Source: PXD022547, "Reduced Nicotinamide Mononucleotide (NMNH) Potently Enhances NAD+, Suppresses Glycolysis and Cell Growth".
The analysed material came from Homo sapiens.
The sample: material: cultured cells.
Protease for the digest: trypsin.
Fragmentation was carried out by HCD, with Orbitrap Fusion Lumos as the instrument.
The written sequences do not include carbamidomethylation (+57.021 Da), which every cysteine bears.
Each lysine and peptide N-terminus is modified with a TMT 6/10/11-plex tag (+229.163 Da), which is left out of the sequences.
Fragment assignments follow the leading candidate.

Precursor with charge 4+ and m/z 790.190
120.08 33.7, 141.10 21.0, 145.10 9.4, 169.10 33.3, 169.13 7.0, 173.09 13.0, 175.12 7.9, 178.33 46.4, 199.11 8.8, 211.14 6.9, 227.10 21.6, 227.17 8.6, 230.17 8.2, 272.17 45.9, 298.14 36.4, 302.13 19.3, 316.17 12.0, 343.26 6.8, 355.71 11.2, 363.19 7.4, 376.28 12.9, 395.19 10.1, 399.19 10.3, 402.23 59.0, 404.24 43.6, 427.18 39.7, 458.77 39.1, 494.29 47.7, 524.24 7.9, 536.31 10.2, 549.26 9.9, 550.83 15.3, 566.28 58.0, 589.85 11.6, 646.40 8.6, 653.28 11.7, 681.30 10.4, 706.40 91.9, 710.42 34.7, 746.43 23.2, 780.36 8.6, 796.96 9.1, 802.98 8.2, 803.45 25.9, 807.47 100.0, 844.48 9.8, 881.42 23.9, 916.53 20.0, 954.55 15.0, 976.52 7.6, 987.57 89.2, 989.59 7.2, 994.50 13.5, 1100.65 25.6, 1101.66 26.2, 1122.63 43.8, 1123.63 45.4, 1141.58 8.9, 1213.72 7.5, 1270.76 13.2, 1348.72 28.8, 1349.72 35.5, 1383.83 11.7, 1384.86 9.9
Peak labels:
175.12 y1 +R
272.17 y2 +P
710.42 y6
355.71 y6²⁺
807.47 y7 +P
404.24 y7²⁺
954.55 y8 +F
1122.63 y10 +PA
1348.72 y12 +PE
706.40 b4
803.45 b5 +P
916.53 b6 +L
987.57 b7 +A
1100.65 b8 +L
1270.76 b10 +LG
1383.83 b11 +L
141.10 int. PA-CO
169.10 int. PA
199.11 int. EP-CO
211.14 int. PL
227.10 int. EP
227.17 int. LL
298.14 int. PAE
316.17 int. PAF
395.19 int. PEPA
427.18 int. PAEE
524.24 int. PAEEP
536.31 int. PPVLE
653.28 int. PAEEPE
120.08 immonium F
230.17 intact tag
1101.66 b8 13C
1123.63 y10 13C
1349.72 y12 13C
Top candidate: LFTDPLALLGLPAEEPEPAFPPVLEPR (very high)
Calculated mass: 3156.7314 Da
Explained intensity: 65%
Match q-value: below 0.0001
Protein match: Signal-induced proliferation-associated protein 1 (SIPA1, Q96FS4)
Position in protein: 88-114
Order not fixed by the main ion series: L1-D4, L9-G10, P12-E15, P16-E17, P18-A19, P22-E25